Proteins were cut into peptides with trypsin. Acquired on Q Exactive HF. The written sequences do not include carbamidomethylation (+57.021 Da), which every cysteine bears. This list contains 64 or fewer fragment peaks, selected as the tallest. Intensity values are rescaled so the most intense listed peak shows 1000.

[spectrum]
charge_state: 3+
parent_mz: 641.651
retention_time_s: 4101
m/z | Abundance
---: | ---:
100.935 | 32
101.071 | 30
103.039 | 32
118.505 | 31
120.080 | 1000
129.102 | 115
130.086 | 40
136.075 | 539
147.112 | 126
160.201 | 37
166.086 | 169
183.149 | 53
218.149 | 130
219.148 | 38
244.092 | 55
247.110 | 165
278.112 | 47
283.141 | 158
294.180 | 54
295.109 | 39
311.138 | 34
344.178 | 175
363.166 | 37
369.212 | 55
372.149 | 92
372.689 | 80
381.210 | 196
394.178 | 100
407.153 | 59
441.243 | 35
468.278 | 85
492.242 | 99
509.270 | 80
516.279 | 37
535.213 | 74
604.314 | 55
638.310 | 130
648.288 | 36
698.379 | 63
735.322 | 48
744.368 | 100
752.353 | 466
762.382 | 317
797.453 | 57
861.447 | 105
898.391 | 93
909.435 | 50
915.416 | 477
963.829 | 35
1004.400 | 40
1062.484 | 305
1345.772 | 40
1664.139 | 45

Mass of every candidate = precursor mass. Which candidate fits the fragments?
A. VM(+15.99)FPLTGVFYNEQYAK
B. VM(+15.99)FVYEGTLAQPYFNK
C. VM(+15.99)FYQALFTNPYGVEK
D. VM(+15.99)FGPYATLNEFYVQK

A
Matches (b and y ions) = 13 for A, 3 for B, 3 for C and 3 for D.

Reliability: 0.99
Interpreted peaks:
immonium Q 101.07
immonium F 120.08
y1-H2O 129.10
y1-NH3 130.09
immonium Y 136.08
y1 147.11
y2 218.15
NE internal 244.09
b2 247.11
YN internal 278.11
FY-CO internal 283.14
M(+15.99)F internal 295.11
FY internal 311.14
QYA internal 363.17
PLTG internal 369.21
NEQ internal 372.15
y3 381.21
b3 394.18
YNE internal 407.15
PLTGV internal 468.28
y4-NH3 492.24
y4 509.27
YNEQ internal 535.21
b5 604.31
y5 638.31
b7-CH4SO 698.38
y6-NH3 735.32
b7-H2O 744.37
y6 752.35
b7 762.38
b8-CH4SO 797.45
b8 861.45
y7-NH3 898.39
y7 915.42
y8 1062.48